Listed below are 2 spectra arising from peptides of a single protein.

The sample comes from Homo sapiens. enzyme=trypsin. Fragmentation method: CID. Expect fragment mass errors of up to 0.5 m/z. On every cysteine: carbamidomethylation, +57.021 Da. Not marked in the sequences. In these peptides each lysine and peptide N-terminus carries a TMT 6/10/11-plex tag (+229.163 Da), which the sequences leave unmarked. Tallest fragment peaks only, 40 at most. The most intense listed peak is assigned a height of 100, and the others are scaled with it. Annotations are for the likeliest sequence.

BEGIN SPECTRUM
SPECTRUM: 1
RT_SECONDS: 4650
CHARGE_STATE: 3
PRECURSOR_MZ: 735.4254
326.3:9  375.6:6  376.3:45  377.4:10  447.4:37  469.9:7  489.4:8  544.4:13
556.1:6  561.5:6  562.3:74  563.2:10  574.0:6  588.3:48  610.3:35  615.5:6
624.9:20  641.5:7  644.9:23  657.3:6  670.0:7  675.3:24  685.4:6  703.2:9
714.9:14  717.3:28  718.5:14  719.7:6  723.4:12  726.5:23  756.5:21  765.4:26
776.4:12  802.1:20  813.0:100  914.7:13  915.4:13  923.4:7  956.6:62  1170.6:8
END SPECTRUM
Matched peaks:
y1 +K	376.3
y2 +A	447.4
y3 +D	562.3
y4 +I	675.3
y5 +T	776.4
y6 +F	923.4
y9++ +PVE	624.9
b3 +TTG	489.4
b4 +V	588.3
b5 +P	685.4
b6 +A	756.5
b8 +SL	956.6
b11++ +PVE	641.5
b12++ +F	714.9
b13++ +T	765.4
b16++ +IDA	914.7
y3-H2O	544.4
b8-H2O++	469.9
b14-H2O++	813.0
y1 M+1	377.4
y3 M+1	563.2
Best candidate: TTGVPASLPVEFTIDAK (prob. 0.99)

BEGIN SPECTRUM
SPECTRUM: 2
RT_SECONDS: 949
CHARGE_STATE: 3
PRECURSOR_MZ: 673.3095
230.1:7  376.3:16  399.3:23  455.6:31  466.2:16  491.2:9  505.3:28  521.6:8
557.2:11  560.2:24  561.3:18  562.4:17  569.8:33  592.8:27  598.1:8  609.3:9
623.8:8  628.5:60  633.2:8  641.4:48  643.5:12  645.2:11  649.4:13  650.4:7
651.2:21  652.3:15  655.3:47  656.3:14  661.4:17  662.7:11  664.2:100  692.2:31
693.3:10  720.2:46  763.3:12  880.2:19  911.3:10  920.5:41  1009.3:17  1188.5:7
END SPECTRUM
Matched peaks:
y7	880.2
y8 +E	1009.3
b5++	399.3
b6++ +I	455.6
b8++ +VE	569.8
b9++ +G	598.1
b11++ +EN	720.2
b14++ +HTY	920.5
y8++ or b7++	505.3
Best candidate: THEAEIVEGENHTYC (prob. 0.99)

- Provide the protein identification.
  Filamin-A (FLNA, P21333).